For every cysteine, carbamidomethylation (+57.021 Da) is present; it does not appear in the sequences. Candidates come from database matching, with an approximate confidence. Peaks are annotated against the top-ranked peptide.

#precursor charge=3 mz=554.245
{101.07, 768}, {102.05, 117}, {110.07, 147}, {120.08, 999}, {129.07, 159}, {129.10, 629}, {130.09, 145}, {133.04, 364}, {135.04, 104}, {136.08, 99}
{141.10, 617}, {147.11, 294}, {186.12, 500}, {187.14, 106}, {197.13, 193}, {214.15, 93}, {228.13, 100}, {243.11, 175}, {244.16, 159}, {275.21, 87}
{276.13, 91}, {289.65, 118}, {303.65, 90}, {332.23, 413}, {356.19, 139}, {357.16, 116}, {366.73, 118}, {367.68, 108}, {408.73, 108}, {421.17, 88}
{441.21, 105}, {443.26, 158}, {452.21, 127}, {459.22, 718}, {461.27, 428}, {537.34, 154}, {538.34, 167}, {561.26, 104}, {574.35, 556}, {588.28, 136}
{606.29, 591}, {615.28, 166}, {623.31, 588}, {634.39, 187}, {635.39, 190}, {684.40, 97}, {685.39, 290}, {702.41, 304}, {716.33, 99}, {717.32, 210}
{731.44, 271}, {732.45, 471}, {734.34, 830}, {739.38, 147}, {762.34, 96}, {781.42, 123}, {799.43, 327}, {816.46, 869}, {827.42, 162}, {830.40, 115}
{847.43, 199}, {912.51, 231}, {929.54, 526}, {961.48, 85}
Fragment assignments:
y1 +K	147.11
y3 +SW(diox)	452.21
y4 +Y	615.28
y5 +F	762.34
y1-H2O	129.10
y1-NH3	130.09
immonium Q	101.07
immonium E	102.05
immonium H	110.07
immonium F	120.08
immonium Y	136.08
Best hit: HTSTEQNTFYSW(diox)K
How sure: 40%
Other contenders: something unlisted [60%]

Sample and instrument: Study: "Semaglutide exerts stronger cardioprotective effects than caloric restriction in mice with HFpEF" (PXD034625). Origin (species): Mus musculus. The sample: material: blood plasma. Peptides were generated by digestion with trypsin. MS2 fragmentation method: HCD.